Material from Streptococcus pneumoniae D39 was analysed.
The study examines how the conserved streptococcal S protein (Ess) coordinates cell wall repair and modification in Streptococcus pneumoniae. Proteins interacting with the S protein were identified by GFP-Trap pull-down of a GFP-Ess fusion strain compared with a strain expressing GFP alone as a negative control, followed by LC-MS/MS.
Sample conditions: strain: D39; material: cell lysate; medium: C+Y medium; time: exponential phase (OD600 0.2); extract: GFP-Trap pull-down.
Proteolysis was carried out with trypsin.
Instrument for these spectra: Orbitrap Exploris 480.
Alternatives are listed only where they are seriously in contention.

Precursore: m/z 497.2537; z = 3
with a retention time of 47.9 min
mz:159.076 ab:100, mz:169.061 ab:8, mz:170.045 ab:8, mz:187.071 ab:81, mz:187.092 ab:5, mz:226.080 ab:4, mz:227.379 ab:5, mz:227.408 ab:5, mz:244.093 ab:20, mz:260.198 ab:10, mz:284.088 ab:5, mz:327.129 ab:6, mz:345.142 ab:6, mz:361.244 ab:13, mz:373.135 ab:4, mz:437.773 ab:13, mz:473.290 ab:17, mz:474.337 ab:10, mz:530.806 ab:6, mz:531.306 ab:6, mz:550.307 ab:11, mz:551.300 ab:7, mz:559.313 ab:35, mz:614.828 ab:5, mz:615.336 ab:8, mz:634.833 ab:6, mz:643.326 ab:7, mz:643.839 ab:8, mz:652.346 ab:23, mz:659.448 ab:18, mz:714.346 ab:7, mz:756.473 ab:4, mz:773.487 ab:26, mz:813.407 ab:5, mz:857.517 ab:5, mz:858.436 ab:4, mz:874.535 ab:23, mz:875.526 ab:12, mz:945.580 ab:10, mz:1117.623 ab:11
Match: NEELIELMELEK 0.60
Precursor neutral mass: 1488.739 Da
Annotation:
  1117.623 y9
  559.313 y9 2+
  244.093 b2
  373.135 b3
  550.307 y9-H2O 2+
  614.828 y10-H2O 2+
  226.080 b2-H2O
  345.142 a3